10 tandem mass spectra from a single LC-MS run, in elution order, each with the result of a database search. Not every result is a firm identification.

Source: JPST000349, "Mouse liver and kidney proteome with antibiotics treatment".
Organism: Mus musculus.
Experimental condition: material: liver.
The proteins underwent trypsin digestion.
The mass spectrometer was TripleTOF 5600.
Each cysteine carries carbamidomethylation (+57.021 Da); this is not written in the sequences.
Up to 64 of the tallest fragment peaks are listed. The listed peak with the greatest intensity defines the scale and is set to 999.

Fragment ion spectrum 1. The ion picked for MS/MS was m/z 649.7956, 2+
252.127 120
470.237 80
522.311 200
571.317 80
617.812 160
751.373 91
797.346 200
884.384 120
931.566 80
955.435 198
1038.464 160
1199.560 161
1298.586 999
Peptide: VPM[Oxidation]ASCDFSIR [90%]
PTMs: oxidation on M3; Error: -2.2 ppm; Intensity explained: 71%; Bonds covered: 4 of 10; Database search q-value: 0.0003; Organism: Mus musculus; Precursor neutral mass: 1297.577 Da
What each peak is: 522.311 [y4] | 797.346 [y6] | 884.384 [y7] | 955.435 [y8] | 1038.464 [y9-CH4SO] | 1298.586 [p]

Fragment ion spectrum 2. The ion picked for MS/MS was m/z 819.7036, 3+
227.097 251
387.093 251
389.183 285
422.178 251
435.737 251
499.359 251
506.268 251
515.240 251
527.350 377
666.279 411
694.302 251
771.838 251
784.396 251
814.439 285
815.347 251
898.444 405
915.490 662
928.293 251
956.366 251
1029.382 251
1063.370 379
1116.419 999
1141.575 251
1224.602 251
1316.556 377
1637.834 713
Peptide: KTVVVNCNPETVSTDFDECDK [90%]
PTMs: only the fixed ones; Error: +2.2 ppm; Intensity explained: 41%; Bonds covered: 5 of 20; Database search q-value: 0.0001; Organism: Mus musculus; Precursor neutral mass: 2456.089 Da
What each peak is: 422.178 [y3] | 499.359 [a5] | 527.350 [b5] | 784.396 [b7-NH3] | 898.444 [b8-NH3] | 1029.382 [y8] | 1116.419 [y9] | 1141.575 [b10] | 1224.602 [b11-H2O] | 1316.556 [y11]

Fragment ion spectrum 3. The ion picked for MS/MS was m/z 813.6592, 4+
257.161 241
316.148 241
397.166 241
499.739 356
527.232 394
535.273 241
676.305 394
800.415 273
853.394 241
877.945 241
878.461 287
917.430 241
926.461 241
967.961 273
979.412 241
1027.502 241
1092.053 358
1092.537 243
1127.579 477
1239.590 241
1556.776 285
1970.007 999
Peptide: QVADEGDALVAGGVSQTPSYLSCKSEVEVKK [60%]
Precursor neutral mass: 3250.608 Da
What each peak is: 316.148 [SEV internal] | 397.166 [b4-NH3] | 877.945 [y15 2+] | 1092.053 [y20 2+] | 1127.579 [y21 2+] | 1556.776 [y13] | 1970.007 [y17]

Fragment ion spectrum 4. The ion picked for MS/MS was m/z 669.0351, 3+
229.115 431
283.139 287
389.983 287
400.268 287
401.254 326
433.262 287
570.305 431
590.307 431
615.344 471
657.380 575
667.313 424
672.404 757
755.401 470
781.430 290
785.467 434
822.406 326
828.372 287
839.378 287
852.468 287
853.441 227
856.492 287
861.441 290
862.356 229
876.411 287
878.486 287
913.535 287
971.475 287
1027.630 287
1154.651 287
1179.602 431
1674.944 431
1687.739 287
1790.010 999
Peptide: SKDIVLVAYCALGSQRPK [90%]
PTMs: only the fixed ones; Error: +0.4 ppm; Intensity explained: 21%; Bonds covered: 6 of 17; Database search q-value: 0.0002; Organism: Mus musculus; Precursor neutral mass: 2004.083 Da
What each peak is: 400.268 [y3] | 590.307 [y10 2+] | 781.430 [y14 2+] | 785.467 [y7] | 856.492 [y8] | 1179.602 [y10] | 1674.944 [y15]

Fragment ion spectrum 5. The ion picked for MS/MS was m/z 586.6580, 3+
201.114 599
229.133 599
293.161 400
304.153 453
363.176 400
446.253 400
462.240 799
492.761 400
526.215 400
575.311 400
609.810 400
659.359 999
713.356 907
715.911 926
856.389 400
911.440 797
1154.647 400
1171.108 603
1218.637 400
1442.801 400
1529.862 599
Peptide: DIVLVAYSALGSHREK [90%]
PTMs: none; Error: +2.8 ppm; Intensity explained: 32%; Bonds covered: 5 of 15; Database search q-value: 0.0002; Organism: Mus musculus; Precursor neutral mass: 1756.952 Da
What each peak is: 492.761 [y9 2+] | 609.810 [y11 2+] | 659.359 [y12 2+] | 713.356 [y6] | 1218.637 [y11] | 1529.862 [y14]

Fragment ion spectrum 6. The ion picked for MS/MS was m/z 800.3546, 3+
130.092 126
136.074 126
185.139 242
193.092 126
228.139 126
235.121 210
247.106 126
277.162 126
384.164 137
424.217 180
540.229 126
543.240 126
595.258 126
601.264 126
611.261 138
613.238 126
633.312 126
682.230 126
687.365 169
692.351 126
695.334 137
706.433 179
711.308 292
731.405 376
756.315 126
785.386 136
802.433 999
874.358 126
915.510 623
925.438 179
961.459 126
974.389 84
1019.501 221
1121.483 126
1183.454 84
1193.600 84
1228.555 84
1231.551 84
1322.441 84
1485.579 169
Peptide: GYQQYAYDGCDYIALNEDLK [90%]
PTMs: only the fixed ones; Error: -0.2 ppm; Intensity explained: 37%; Bonds covered: 6 of 19; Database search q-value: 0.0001; Precursor neutral mass: 2398.042 Da
What each peak is: 136.074 [imm Y] | 711.308 [b6] | 731.405 [y6] | 802.433 [y7] | 874.358 [b7] | 915.510 [y8] | 1193.600 [y10]

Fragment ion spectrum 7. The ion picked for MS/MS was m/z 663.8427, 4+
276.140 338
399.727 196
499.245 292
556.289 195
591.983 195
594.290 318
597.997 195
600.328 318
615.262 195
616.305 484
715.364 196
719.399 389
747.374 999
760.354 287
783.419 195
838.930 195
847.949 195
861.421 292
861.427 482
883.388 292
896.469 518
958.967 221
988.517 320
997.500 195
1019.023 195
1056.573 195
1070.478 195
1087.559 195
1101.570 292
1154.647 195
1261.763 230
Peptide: ERAAATFNPELITHILDGSPENTR [90%]
PTMs: none; Error: +4.3 ppm; Intensity explained: 43%; Bonds covered: 7 of 23; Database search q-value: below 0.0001; Precursor neutral mass: 2651.342 Da
What each peak is: 616.305 [y5] | 747.374 [b7] | 760.354 [y7] | 783.419 [y14 2+] | 838.930 [y15-H2O 2+] | 847.949 [y15 2+] | 861.421 [b8] | 896.469 [y16 2+] | 1019.023 [b19 2+] | 1070.478 [b10-NH3] | 1101.570 [y10]

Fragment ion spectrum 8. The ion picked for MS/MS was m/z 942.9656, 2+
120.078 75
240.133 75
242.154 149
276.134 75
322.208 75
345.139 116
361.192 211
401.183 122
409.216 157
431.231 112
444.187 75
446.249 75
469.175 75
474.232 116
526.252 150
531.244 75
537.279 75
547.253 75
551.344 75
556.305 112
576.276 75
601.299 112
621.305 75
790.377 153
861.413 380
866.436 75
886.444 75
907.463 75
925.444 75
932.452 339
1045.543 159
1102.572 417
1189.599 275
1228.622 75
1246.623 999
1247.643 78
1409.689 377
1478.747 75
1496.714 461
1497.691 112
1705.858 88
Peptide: IGAFSYGSGLAASFFSFR [99%]
PTMs: none; Error: -2.1 ppm; Intensity explained: 62%; Bonds covered: 11 of 17; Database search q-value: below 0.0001; Organism: Mus musculus; Precursor neutral mass: 1883.917 Da
What each peak is: 242.154 [b3] | 276.134 [GAF internal] | 409.216 [y3] | 621.305 [b6-H2O] | 790.377 [y6] | 861.413 [y7] | 932.452 [y8] | 1045.543 [y9] | 1102.572 [y10] | 1189.599 [y11] | 1228.622 [y12-H2O] | 1246.623 [y12] | 1409.689 [y13] | 1496.714 [y14]

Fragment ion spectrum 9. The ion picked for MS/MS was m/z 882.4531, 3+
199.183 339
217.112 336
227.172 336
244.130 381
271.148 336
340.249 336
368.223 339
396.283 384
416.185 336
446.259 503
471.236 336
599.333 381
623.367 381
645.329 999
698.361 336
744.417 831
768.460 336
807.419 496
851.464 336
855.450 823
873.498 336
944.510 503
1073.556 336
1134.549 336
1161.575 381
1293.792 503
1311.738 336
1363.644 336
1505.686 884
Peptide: ILLLDEATSALDTESEAEVQAALDK [90%]
PTMs: none; Error: +1.7 ppm; Intensity explained: 41%; Bonds covered: 7 of 24; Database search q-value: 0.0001; Organism: Mus musculus; Precursor neutral mass: 2644.337 Da
What each peak is: 199.183 [a2] | 227.172 [b2] | 244.130 [y2-H2O] | 446.259 [y4] | 744.417 [y7] | 768.460 [b7] | 855.450 [y8-H2O] | 944.510 [y9] | 1073.556 [y10] | 1505.686 [y14]

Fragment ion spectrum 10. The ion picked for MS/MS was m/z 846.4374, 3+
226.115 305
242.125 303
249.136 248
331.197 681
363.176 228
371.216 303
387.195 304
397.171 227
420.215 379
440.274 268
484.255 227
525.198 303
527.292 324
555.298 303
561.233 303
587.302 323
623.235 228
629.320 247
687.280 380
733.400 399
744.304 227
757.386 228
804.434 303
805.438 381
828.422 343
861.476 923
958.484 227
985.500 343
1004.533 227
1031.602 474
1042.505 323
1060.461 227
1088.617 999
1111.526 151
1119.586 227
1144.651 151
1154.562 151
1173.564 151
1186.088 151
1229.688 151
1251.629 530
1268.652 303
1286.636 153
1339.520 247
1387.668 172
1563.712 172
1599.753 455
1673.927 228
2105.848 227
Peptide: EDTNTITDLGILYGGIGATVISADK [90%]
PTMs: none; Error: -0.2 ppm; Intensity explained: 23%; Bonds covered: 8 of 24; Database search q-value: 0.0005; Organism: Mus musculus; Precursor neutral mass: 2536.290 Da
What each peak is: 420.215 [y4] | 733.400 [y7] | 804.434 [y8] | 861.476 [y9] | 1060.461 [b10] | 1173.564 [b11] | 1251.629 [y13] | 1268.652 [b12-H2O] | 1286.636 [b12] | 1563.712 [b15]